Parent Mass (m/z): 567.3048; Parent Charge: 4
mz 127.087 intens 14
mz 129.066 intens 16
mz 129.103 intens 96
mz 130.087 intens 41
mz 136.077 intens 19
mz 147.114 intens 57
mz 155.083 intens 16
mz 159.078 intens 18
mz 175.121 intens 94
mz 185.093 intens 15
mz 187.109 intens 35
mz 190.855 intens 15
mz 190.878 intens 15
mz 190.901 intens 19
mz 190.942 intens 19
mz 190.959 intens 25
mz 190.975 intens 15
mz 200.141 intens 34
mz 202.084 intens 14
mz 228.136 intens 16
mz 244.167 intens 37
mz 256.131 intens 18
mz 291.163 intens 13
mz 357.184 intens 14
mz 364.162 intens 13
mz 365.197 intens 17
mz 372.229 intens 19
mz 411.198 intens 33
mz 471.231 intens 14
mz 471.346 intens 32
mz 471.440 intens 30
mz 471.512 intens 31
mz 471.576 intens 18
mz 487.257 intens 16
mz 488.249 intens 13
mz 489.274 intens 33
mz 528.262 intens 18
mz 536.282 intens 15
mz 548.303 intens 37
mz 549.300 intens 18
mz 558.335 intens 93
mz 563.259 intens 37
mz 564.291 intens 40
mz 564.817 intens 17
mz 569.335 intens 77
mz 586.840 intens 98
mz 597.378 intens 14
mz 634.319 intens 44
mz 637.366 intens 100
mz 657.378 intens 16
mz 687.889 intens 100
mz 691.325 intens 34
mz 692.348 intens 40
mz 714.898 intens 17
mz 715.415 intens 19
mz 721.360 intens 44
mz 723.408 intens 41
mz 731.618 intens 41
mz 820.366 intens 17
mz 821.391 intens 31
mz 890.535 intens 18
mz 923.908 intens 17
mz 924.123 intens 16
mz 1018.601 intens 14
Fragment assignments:
- 147.114: y1 +K
- 372.229: y4 +GPA
- 597.378: y6 +PK
- 890.535: y8 +HR
- 1018.601: y10 +GA
- 558.335: y11^2 +P
- 586.840: y12^2 +G
- 637.366: y13^2 +T
- 687.889: y14^2 +T
- 723.408: y15^2 +A
- 129.066: b2 +AG
- 228.136: b3 +V
- 365.197: b4 +H
- 564.291: b6 +AQ
- 692.348: b7 +Q
- 821.391: b8 +E
- 411.198: b8^2
- 129.103: y1-18
- 130.087: y1-17
- 714.898: y15-17^2
- 200.141: a3
- 127.087: internal-GP-28
- 155.083: internal-GP
- 159.078: internal-TG
- 256.131: internal-TGP
Leading candidate: AGVHAQQEATTGPGAHRPKGPAK
Certainty: 0.99
Calculated monoisotopic mass: 2265.1727 Da; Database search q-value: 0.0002; Precursor neutral mass: 2265.190 Da

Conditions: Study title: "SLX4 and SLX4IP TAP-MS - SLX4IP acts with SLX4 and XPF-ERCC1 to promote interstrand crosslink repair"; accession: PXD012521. Source organism: Homo sapiens. Conditions of this sample: strain: HEK293T; material: cells; treatment: untreated; extract: tandem affinity purification (streptavidin and S-protein beads). Proteins were proteolysed with trypsin. Tandem mass spectra were obtained on Q Exactive by means of HCD fragmentation.